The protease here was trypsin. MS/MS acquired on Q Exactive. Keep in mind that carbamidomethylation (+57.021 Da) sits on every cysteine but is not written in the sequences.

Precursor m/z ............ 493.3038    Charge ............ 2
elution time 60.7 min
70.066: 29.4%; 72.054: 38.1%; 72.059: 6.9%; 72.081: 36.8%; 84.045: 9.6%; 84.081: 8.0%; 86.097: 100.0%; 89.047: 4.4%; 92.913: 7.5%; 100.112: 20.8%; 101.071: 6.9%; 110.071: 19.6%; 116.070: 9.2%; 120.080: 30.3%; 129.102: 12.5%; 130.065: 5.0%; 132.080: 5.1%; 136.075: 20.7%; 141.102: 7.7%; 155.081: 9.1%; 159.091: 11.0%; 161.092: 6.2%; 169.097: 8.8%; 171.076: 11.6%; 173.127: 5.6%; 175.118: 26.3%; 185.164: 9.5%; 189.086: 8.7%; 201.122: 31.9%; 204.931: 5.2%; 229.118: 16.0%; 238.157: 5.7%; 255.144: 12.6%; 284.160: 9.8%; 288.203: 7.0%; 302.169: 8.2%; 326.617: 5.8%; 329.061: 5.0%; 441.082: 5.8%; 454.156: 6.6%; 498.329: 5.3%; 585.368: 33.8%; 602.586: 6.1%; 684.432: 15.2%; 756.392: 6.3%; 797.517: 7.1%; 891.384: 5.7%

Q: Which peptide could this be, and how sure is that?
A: STLVSLLPR
P(correct): 0.99
Other possibilities: none

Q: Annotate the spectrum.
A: 70.07 immonium P, 72.08 immonium V, 86.10 immonium L/I, 161.09 a_2, 171.08 b_2-H2O, 173.13 int. SL-CO, 175.12 y_1, 189.09 b_2, 201.12 int. SL, 255.14 y_2-NH3, 284.16 b_3-H2O, 302.17 b_3, 585.37 y_5, 684.43 y_6, 797.52 y_7

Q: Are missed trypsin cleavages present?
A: Missed sites: 0.

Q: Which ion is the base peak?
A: That's immonium L/I at m/z 86.097, in other words the immonium ion of leucine or isoleucine.

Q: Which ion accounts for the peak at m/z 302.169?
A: You are looking at b_3 at m/z 302.169, which corresponds to the first 3 residues (STL), charge 1+.